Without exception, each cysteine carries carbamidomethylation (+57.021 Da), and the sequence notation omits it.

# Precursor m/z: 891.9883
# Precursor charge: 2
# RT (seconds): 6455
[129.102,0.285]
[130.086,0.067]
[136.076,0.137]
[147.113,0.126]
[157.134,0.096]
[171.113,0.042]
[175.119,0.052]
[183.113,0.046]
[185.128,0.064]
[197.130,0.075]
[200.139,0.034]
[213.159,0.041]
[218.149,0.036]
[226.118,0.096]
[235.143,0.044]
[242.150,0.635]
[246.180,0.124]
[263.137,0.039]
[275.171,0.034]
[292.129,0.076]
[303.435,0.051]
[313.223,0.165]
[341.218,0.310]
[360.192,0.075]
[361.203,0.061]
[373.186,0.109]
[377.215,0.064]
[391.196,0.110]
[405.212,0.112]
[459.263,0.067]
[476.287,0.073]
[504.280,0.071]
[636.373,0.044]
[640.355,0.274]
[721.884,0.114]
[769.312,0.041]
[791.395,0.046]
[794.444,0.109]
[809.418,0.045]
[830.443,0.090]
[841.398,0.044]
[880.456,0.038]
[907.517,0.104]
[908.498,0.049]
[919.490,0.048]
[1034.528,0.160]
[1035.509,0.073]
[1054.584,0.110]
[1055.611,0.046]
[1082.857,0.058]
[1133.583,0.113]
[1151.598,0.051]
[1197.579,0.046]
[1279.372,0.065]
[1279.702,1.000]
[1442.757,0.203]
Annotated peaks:
129.102 → y1-H2O
130.086 → y1-NH3
136.076 → imm(Y)
147.113 → y1
157.134 → AI-CO internal
185.128 → AI internal
213.159 → IV internal
226.118 → PQ internal
235.143 → VY-CO internal
242.150 → b3
246.180 → y2
263.137 → VY internal
313.223 → a4
341.218 → b4
360.192 → VYP internal
361.203 → y3
373.186 → PQF internal
391.196 → FKD internal
476.287 → a5
504.280 → b5
636.373 → y5
640.355 → y11^2+
721.884 → y12^2+
794.444 → y7
907.517 → y8
1054.584 → y9
1279.702 → y11
1442.757 → y12
Ranking:
1. GAIVYPQFISAFKDVK | 0.90
PTMs: none; Calculated monoisotopic mass: 1781.9716 Da; Cleavages seen: 10 of 15; Source protein: Acyl-coenzyme A synthetase (BATR1942_12515, A0ABM5LZX6); Taxon: Bacillus atrophaeus; Measured neutral mass: 1781.962 Da

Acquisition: The sample was taken from Bacillus atrophaeus ATCC 9372. Protease: trypsin. Run on Q Exactive HF.